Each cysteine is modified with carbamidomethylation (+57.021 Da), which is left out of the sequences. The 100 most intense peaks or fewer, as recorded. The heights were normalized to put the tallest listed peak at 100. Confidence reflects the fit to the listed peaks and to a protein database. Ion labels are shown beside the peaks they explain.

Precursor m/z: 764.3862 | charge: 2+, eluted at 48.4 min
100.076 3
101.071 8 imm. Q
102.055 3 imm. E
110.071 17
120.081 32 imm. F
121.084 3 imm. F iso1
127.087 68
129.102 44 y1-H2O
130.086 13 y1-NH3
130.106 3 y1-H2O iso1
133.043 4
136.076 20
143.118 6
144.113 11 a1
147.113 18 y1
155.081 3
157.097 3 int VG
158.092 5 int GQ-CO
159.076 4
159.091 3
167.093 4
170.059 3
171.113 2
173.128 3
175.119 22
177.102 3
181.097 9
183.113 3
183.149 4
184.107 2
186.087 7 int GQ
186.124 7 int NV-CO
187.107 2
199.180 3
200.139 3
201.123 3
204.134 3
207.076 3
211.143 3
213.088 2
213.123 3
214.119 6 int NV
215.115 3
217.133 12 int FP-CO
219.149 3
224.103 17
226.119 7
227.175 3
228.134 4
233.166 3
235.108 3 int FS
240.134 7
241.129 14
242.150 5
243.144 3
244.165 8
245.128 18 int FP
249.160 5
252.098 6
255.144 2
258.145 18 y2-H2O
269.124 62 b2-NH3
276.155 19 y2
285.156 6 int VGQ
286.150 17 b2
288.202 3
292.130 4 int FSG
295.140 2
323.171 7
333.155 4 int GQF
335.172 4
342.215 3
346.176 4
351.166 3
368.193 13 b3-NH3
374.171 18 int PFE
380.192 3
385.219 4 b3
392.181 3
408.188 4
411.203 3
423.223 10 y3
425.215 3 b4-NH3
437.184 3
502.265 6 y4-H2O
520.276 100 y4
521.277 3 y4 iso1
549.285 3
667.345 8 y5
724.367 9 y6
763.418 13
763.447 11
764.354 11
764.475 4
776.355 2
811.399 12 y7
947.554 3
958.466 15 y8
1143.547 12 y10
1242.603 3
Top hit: [Carbamyl]-KNVGQFSGFPFEK, 99%
Mods: carbamylation on the N-terminus
Formula: C71H102N18O20
Share of listed intensity explained: 58%
Bond coverage: 10 of 12
Protein match: Protein DEK (DEK, P35659)
Protein's organism: Homo sapiens
Observed mass: 1526.758 Da

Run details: Sample from Homo sapiens. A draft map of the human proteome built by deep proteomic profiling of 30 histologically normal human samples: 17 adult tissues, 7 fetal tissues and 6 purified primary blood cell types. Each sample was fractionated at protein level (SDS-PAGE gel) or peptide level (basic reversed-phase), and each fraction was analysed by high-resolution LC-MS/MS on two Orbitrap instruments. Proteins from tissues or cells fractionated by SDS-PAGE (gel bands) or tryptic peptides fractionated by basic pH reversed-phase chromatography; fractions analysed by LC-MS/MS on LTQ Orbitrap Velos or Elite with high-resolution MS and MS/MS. Experimental condition: clinical group: histologically normal; time: adult; material: CD4+ T cells; extract: SDS-PAGE gel protein fractionation; method: gel fractionation, LTQ Orbitrap Velos; fraction: 19. Peptides were produced with trypsin as the protease. How were the ions fragmented? By HCD.